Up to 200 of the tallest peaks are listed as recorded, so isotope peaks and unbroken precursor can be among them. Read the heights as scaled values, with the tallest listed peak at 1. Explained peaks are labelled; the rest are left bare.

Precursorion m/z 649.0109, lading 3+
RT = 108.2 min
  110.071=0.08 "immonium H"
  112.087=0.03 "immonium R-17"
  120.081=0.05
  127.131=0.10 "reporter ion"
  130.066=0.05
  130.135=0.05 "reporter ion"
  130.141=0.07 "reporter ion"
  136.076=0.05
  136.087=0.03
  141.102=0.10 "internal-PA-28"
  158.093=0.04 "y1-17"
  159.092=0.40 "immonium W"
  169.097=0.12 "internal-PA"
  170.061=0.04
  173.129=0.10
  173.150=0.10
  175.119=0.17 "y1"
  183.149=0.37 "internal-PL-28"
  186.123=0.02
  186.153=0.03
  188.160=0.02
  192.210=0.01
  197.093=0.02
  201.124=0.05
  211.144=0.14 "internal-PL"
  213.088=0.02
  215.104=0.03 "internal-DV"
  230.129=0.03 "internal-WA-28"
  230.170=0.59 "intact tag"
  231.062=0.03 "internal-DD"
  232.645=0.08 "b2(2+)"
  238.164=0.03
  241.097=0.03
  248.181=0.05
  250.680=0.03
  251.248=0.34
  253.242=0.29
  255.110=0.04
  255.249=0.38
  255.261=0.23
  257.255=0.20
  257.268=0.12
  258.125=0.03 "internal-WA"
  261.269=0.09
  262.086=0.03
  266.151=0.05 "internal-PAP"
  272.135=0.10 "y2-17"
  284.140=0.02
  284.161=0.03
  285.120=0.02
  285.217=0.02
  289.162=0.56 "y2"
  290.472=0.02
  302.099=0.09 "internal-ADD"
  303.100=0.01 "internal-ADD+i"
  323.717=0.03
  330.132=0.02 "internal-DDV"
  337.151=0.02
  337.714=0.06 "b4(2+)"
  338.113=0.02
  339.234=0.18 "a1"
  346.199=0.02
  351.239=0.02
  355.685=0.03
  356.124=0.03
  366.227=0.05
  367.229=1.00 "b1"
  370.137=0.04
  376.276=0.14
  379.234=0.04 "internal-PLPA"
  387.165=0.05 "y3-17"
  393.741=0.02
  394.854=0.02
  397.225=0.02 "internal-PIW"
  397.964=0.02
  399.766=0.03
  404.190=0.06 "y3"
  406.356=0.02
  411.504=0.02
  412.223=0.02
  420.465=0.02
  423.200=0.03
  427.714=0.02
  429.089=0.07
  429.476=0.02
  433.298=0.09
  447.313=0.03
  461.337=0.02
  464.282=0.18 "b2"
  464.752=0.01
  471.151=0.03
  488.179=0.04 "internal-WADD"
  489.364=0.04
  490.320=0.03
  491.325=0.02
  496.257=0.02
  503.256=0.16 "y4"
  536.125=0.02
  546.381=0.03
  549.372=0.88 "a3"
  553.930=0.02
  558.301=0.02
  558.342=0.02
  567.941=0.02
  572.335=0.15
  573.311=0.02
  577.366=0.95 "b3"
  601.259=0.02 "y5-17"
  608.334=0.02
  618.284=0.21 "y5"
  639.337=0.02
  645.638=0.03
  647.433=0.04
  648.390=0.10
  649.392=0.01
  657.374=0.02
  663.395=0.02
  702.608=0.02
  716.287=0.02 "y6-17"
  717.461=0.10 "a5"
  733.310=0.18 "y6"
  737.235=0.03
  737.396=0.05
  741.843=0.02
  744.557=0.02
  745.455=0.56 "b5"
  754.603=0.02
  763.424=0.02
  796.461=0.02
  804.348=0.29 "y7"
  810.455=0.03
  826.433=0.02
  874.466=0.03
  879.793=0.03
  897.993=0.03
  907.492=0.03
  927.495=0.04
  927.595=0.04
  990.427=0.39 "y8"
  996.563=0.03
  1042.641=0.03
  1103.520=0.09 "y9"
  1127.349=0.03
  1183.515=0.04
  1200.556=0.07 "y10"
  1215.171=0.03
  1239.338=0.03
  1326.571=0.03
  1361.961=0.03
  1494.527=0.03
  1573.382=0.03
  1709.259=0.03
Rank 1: [TMT6plex]-HPLPAPIWADDVDNR 99%
Elemental formula: C85[13C]4H134N23[15N]O25
Mass error: +2.7 ppm
Cleavages seen: 14 of 14
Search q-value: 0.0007
Precursor neutral mass: 1944.011 Da
Termini: one end was not made by the enzyme
Order not fixed by the main ion series: none

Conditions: The sample material stems from Cyprinodon variegatus. Experimental condition: run type: fraction series; material: liver; sex: male; TMT mix: 5 ethinyl estradiol 100 ng/L pools and 5 solvent control (DMSO) pools; time: 7 days exposure. The digesting enzyme was trypsin. Data acquired on LTQ Orbitrap Elite.